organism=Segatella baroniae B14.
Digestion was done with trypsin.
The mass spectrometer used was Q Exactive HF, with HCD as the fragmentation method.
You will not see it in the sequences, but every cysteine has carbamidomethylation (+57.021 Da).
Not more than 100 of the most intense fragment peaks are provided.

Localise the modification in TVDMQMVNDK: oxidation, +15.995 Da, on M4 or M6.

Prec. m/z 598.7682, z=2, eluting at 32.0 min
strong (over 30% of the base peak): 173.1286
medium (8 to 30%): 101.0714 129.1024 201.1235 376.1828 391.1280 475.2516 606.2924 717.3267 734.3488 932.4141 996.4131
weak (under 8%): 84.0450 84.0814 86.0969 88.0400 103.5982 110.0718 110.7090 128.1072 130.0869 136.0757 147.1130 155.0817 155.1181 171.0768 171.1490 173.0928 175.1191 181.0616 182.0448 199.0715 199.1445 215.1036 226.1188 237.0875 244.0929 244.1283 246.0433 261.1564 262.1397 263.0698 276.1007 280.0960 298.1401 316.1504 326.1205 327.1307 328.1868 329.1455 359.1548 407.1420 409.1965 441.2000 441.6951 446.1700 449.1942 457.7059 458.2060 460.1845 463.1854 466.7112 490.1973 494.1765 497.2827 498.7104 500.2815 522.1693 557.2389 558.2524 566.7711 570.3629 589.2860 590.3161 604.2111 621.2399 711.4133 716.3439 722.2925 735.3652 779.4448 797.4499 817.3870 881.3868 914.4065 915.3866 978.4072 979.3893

The site is M4: TVDM[+15.9949]QMVNDK. The signal assigned to b4 at 463.1854, y5 at 606.2924 and y6 at 734.3488 is compatible with M4 and not with M6.

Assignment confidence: 0.99
Peak identities: 84.0450: imm(Q-17), 84.0814: imm(K-17), 88.0400: imm(D), 101.0714: imm(Q), 129.1024: y1-18, 130.0869: y1-17, 147.1130: y1, 173.1286: a2, 201.1235: b2, 215.1036: int VD, 244.1283: y2-18, 262.1397: y2, 263.0698: int DM[+15.9949], 276.1007: int M[+15.9949]Q, 298.1401: b3-18, 316.1504: b3, 329.1455: int VND, 359.1548: y3-17, 376.1828: y3, 391.1280: int DM[+15.9949]Q, 407.1420: int M[+15.9949]QM, 409.1965: y7-64^2+, 441.2000: y7^2+, 460.1845: int MVND, 463.1854: b4, 466.7112: y8-64^2+, 475.2516: y4, 490.1973: y8-17^2+, 498.7104: y8^2+, 522.1693: int DM[+15.9949]QM, 566.7711: p-64^2+, 606.2924: y5, 716.3439: y6-18, 717.3267: y6-17, 722.2925: b6, 734.3488: y6, 817.3870: y7-64, 881.3868: y7, 932.4141: y8-64, 978.4072: y8-18, 979.3893: y8-17, 996.4131: y8